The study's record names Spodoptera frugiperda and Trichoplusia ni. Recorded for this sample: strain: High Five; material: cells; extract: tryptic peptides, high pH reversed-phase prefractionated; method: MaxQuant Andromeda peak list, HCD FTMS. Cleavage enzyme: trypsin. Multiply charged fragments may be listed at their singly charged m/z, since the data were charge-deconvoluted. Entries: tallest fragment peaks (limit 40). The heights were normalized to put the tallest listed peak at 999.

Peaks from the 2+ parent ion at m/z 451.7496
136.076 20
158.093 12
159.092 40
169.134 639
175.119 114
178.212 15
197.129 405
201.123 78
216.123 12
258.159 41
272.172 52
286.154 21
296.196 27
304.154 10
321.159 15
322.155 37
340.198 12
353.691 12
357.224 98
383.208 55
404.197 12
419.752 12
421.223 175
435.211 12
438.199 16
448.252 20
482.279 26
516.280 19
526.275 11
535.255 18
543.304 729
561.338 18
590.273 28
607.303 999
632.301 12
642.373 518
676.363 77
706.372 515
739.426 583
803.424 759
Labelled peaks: 175.119 = y1 +R, 322.155 = y2 +M(+15.99), 421.223 = y3 +V, 607.303 = y4 +W, 304.154 = y4++, 706.372 = y5 +V, 353.691 = y5++, 803.424 = y6 +P, 197.129 = b2 +VP, 296.196 = b3 +V, 482.279 = b4 +W, 158.093 = y1-NH3, 357.224 = y3-CH4SO, 404.197 = y3-NH3, 543.304 = y4-CH4SO, 590.273 = y4-NH3, 642.373 = y5-CH4SO, 739.426 = y6-CH4SO, 169.134 = a2, 419.752 = precursor-CH4SO++, 258.159 = int(VW-CO), 286.154 = int(VW), 383.208 = int(PVW), 159.092 = immonium W
Top candidate: VPVWVM(+15.99)R - 99%
Modified residues: oxidation on M6 | Calculated monoisotopic mass: 901.4844 Da | Mass error: +0.3 ppm | Cleavages seen: 6 of 6 | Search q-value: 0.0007 | Precursor neutral mass: 901.485 Da